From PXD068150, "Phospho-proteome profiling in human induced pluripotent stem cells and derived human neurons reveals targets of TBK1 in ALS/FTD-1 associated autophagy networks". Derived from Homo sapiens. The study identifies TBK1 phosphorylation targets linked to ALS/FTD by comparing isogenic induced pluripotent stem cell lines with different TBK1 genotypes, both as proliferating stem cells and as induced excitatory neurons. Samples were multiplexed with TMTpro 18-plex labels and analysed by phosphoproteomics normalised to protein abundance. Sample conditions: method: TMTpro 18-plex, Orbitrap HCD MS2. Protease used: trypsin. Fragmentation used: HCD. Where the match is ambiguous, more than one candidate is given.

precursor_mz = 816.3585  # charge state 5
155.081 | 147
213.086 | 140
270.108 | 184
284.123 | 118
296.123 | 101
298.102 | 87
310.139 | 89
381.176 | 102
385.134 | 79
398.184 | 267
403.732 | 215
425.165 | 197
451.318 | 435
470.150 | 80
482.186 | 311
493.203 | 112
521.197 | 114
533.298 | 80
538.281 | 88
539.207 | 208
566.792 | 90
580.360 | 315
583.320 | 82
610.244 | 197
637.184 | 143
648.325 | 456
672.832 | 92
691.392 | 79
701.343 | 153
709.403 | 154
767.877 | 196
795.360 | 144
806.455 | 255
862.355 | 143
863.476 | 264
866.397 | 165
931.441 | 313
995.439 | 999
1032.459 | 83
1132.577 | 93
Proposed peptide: (tmtpro)-GGGGDM(ox)AEPS(ph)EAGDAPPDDGPPGELGPDGPDGPEEK(tmtpro) - 90%
Molecular formula: C154[13C]14H256N39[15N]4O70PS | Explained intensity: 81% | Cleavages seen: 14 of 35 | Protein match: U1 small nuclear ribonucleoprotein 70 kDa (SNRNP70, P08621) | Protein positions: 311-346 | Species: Homo sapiens | Order taken from the database: G1-G4, P9-L25, P27-D28, P30-D31
Assignments:
b8	995.44
b5	648.33
y1	451.32
y2	580.36
b8-CH4SO	931.44
int PPDDG	482.19
y5	863.48
y4	806.46
y4++	403.73
int PDGPDG	539.21
int PPDD	425.17
int DGP	270.11
b7	866.40
y3	709.40
y11++	701.34
int GP	155.08
b6	795.36
int PS(ph)EAGD	637.18
int PD	213.09
int DAP	284.12
int DAPP	381.18
y8	1132.58
y10++	672.83
y8++	566.79
int PPD	310.14
y7++	538.28
b4	533.30
y3-H2O	691.39
int PDDG	385.13